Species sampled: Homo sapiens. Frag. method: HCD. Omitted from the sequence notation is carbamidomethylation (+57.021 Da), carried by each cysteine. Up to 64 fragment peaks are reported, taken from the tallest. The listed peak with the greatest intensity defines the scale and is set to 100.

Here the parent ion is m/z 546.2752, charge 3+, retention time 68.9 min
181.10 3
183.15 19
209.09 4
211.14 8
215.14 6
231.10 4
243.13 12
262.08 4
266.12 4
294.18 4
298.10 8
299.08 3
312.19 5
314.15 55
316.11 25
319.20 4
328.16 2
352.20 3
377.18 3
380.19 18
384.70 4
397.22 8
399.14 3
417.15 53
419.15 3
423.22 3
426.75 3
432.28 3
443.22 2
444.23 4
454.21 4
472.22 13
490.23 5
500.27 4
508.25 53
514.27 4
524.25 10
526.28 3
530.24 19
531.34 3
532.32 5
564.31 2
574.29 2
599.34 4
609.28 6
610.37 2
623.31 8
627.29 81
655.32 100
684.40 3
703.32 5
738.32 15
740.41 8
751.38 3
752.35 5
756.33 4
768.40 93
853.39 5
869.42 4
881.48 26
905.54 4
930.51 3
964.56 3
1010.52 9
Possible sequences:
1. [Acetyl]-SLHQFLLEPITCH (secure, 99%)
Calculated monoisotopic mass: 1635.8079 Da
Precursor error: -2.5 ppm
Protein: Actin-related protein 2/3 complex subunit 1A (ARPC1A, Q92747)
Annotated peaks: 316.11: y_2+, 417.15: y_3+, 530.24: y_4+, 627.29: y_5+, 314.15: y_5++, 756.33: y_6+, 869.42: y_7+, 243.13: b_2+, 380.19: b_3+, 508.25: b_4+, 655.32: b_5+, 328.16: b_5++, 768.40: b_6+, 384.70: b_6++, 881.48: b_7+, 1010.52: b_8+, 298.10: y_2-H2O+, 399.14: y_3-H2O+, 609.28: y_5-H2O+, 738.32: y_6-H2O+, 490.23: b_4-H2O+, 215.14: a_2+, 352.20: a_3+, 740.41: a_6+, 183.15: int PI-CO, 211.14: int PI, 262.08: int TC, 266.12: int HQ, 294.18: int PIT-H2O, 312.19: int PIT, 472.22: int PITC, 526.28: int LHQF